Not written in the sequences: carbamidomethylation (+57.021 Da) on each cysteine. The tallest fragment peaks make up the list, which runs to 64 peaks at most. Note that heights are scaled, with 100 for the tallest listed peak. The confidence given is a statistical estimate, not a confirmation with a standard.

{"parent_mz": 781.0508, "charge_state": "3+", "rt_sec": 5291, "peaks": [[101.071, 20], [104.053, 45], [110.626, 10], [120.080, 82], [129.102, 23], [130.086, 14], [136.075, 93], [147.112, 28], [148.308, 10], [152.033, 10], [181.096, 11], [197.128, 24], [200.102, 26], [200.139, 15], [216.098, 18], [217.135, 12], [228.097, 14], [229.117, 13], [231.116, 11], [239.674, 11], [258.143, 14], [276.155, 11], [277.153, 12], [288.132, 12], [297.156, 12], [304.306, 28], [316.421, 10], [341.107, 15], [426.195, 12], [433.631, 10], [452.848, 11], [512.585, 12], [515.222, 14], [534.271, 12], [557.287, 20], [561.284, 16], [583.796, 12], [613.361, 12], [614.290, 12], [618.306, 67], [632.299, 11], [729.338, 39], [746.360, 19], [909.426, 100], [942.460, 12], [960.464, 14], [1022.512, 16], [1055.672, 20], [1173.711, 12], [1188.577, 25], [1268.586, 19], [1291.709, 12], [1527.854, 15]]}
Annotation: 147.112 (y1) | 276.155 (y2) | 561.284 (y5) | 618.306 (y6) | 746.360 (y7) | 909.426 (y8) | 1022.512 (y9) | 1268.586 (y11) | 632.299 (b6) | 960.464 (b9) | 1188.577 (b11) | 129.102 (y1-H2O) | 130.086 (y1-NH3) | 258.143 (y2-H2O) | 729.338 (y7-NH3) | 228.097 (b3-H2O) | 515.222 (b5-H2O) | 614.290 (b6-H2O) | 942.460 (b9-H2O) | 216.098 (internal SQ) | 229.117 (internal LD) | 277.153 (internal IY) | 288.132 (internal TW) | 101.071 (Q immonium) | 104.053 (M immonium) | 136.075 (Y immonium)
Interpretation: SGTTWVSQILDMIYQGGDLEK
P(correct): 99%
Next best: none
Modified residues: none
Elemental formula: C103H161N25O35S
Theoretical neutral mass: 2340.1308 Da
Explained intensity: 60%
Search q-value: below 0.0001
Observed mass: 2340.131 Da
Stretches of unproven order: S1-V6, S7-I9, G17-L19

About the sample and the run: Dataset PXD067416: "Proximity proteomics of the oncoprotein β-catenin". Species: Homo sapiens. The sample: strain: HEK293T; material: cells, streptavidin pull-down of biotinylated proteins; treatment: biotin; dose: 500 µM biotin; time: 3 h biotin labelling; medium: DMEM with 10% fetal bovine serum. The protein sample was treated with trypsin for digestion. Data were collected with HCD fragmentation on LTQ Orbitrap Velos.